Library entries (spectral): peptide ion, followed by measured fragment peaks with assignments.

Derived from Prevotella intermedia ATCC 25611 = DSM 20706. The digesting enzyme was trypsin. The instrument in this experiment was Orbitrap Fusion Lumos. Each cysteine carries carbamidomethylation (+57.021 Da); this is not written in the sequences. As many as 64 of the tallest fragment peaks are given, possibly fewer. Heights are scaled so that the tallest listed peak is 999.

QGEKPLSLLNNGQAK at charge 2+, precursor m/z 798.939
[101.071,48] = a1+
[110.071,86]
[128.740,34]
[129.102,705] = y1-H2O+
[130.086,52] = y1-NH3+
[136.075,86]
[147.113,155] = y1+
[166.107,36]
[168.076,59] = b2-H2O+
[172.752,33]
[181.108,215]
[183.149,38]
[186.087,71] = b2+
[200.053,36]
[209.103,490]
[218.149,147] = y2+
[235.564,39]
[240.134,217] = internal EK-H2O
[246.679,37]
[258.146,50] = internal EK
[283.140,136]
[286.707,38]
[296.344,35]
[297.119,119] = b3-H2O+
[298.103,59] = b3-NH3+
[303.358,40]
[312.156,43]
[315.130,223] = b3+
[332.643,44]
[403.228,78] = y4+
[411.259,52] = internal PLSL
[413.177,47]
[425.214,235] = b4-H2O+
[430.768,41]
[481.078,48]
[491.237,61]
[517.272,101] = y5+
[577.825,48] = y11++
[631.316,149] = y6+
[633.867,46]
[635.353,43] = b6-H2O+
[636.333,90] = b6-NH3+
[641.878,161] = y12++
[695.361,53]
[702.224,43]
[719.520,43]
[727.376,46] = y7-NH3+
[734.915,49] = y14++
[735.364,60]
[744.401,173] = y7+
[781.420,156]
[789.933,591] = prec-H2O++
[790.428,892] = prec-NH3++
[795.427,60]
[857.484,108] = y8+
[944.515,272] = y9+
[1005.453,66]
[1057.592,57] = y10+
[1106.570,152]
[1137.626,193] = y11-NH3+
[1154.651,999] = y11+
[1282.745,78] = y12+
[1291.651,63]
[1388.704,404]
Assignment confidence: very high

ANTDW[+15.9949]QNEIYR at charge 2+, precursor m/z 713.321
[101.070,174] = Q immonium
[110.071,188]
[120.080,362]
[129.102,457]
[130.086,206]
[136.075,284] = Y immonium
[141.066,275]
[147.113,292]
[158.092,162] = a2+
[159.092,165] = W immonium
[169.060,341] = b2-NH3+
[175.087,214]
[175.119,452] = y1+
[186.087,999] = b2+
[187.071,186]
[191.117,392]
[198.087,153] = internal NT-H2O
[215.139,140]
[216.098,201] = internal NT
[217.081,168] = internal TD
[219.113,492]
[221.128,245]
[229.118,130]
[241.130,147]
[244.092,209] = internal NE
[258.146,147]
[260.199,145]
[287.134,267] = b3+
[289.081,219]
[298.211,261]
[338.182,611] = y2+
[451.268,365] = y3+
[503.740,503] = y7-H2O++
[521.255,162]
[580.311,225] = y4+
[611.780,149] = y9-H2O++
[650.297,209]
[652.275,130]
[686.803,141]
[694.351,628] = y5+
[704.319,131] = prec-H2O++
[706.320,167]
[749.367,478]
[774.447,145]
[805.393,231]
[809.386,144]
[812.412,140]
[821.380,137]
[822.409,665] = y6+
[896.427,362]
[984.451,128]
[991.442,280]
[997.472,190]
[998.468,222]
[1006.470,349] = y7-H2O+
[1007.474,583]
[1010.478,320]
[1012.484,128]
[1024.485,631] = y7+
[1047.449,133]
[1050.472,229]
[1139.514,667] = y8+
[1210.556,436]
[1240.561,451] = y9+
Assignment confidence: high

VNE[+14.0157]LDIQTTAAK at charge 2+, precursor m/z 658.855
[110.071,47]
[116.070,183]
[120.080,49]
[129.102,113] = y1-H2O+
[130.086,62] = y1-NH3+
[136.076,148]
[147.112,169] = y1+
[167.092,41]
[169.097,105]
[171.149,49]
[178.245,65]
[186.124,80] = a2+
[195.087,70]
[197.092,156] = b2-NH3+
[207.113,75]
[211.144,51]
[213.087,38]
[214.118,803] = b2+
[218.150,64] = y2+
[222.087,50]
[229.155,61]
[230.113,139] = internal QT
[239.114,237]
[244.165,42]
[258.108,170] = internal NE[+14.0157]
[260.197,88]
[289.186,84] = y3+
[310.151,70]
[312.155,149]
[329.182,37] = a3+
[340.150,80] = b3-NH3+
[354.165,55] = internal E[+14.0157]LD-H2O
[357.177,516] = b3+
[371.192,59] = internal NE[+14.0157]L
[372.176,58] = internal E[+14.0157]LD
[390.235,131] = y4+
[393.214,49]
[425.239,190]
[453.234,67] = b4-NH3+
[491.282,273] = y5+
[523.250,41]
[543.294,114] = y10-H2O++
[584.306,40]
[585.287,37] = b5+
[601.330,44] = y6-H2O+
[602.315,69] = y6-NH3+
[607.822,39]
[612.298,64]
[619.340,274] = y6+
[650.343,58] = prec-NH3++
[701.344,42]
[732.424,347] = y7+
[847.450,999] = y8+
[868.401,43]
[960.534,704] = y9+
[1005.547,53]
[1075.575,40]
[1076.581,147]
[1081.476,51]
[1102.511,84]
[1103.591,441] = y10+
[1113.580,40]
[1217.632,95] = y11+
[1228.599,50]
Assignment confidence: high